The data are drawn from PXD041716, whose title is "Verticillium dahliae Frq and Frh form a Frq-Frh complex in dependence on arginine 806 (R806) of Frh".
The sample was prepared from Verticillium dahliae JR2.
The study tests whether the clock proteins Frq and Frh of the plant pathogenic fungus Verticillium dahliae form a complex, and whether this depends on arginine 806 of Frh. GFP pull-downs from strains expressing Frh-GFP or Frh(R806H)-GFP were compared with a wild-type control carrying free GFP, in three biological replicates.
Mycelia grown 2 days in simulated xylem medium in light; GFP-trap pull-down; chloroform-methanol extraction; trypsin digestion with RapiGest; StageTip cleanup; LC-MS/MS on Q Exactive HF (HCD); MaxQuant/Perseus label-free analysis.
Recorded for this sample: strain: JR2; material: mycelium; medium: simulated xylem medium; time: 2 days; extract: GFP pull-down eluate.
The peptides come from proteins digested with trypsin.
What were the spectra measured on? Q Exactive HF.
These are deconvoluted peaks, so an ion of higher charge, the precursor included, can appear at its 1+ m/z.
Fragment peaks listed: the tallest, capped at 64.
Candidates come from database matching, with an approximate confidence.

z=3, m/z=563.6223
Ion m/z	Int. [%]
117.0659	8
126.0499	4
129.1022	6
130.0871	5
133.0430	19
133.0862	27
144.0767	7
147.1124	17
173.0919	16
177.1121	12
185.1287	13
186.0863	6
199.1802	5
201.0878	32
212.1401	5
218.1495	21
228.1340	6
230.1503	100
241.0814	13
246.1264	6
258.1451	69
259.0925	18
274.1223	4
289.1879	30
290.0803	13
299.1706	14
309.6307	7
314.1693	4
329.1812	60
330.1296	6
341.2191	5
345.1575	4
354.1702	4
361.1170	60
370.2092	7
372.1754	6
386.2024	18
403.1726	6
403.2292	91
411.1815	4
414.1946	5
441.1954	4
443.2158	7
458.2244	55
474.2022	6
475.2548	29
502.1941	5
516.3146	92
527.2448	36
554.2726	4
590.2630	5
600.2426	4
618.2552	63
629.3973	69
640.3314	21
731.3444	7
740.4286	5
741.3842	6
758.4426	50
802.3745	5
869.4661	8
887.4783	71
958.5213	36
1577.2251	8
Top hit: (+57.02)-SIAEC(+57.02)LAEELINAAK (75%)
Precursor neutral mass: 1687.845 Da
Assignments: 117.0659 [a1] | 129.1022 [y1-H2O] | 130.0871 [y1-NH3] | 133.0430 [imm(C(cam))] | 147.1124 [y1] | 173.0919 [int. AE-CO] | 185.1287 [int. IA] | 186.0863 [int. NA] | 201.0878 [int. AE] | 218.1495 [y2] | 228.1340 [int. IN] | 230.1503 [a2] | 241.0814 [int. EE-H2O] | 246.1264 [int. C(+57.02)L-CO] | 258.1451 [b2] | 259.0925 [int. EE] | 274.1223 [int. C(+57.02)L] | 289.1879 [y3] | 290.0803 [int. EC(+57.02)] | 299.1706 [int. INA] | 314.1693 [int. IAE] | 329.1812 [b3] | 330.1296 [int. AEE] | 341.2191 [int. LIN] | 345.1575 [int. C(+57.02)LA] | 361.1170 [int. AEC(+57.02)] | 370.2092 [int. INAA] | 372.1754 [int. EEL] | 386.2024 [y4-NH3] | 403.2292 [y4] | 443.2158 [int. LAEE] | 458.2244 [b4] | 474.2022 [int. IAEC(+57.02)] | 516.3146 [y5] | 590.2630 [a5] | 600.2426 [b5-H2O] | 618.2552 [b5] | 629.3973 [y6] | 731.3444 [b6] | 740.4286 [y7-H2O] | 758.4426 [y7] | 802.3745 [b7] | 869.4661 [y8-H2O] | 887.4783 [y8] | 958.5213 [y9]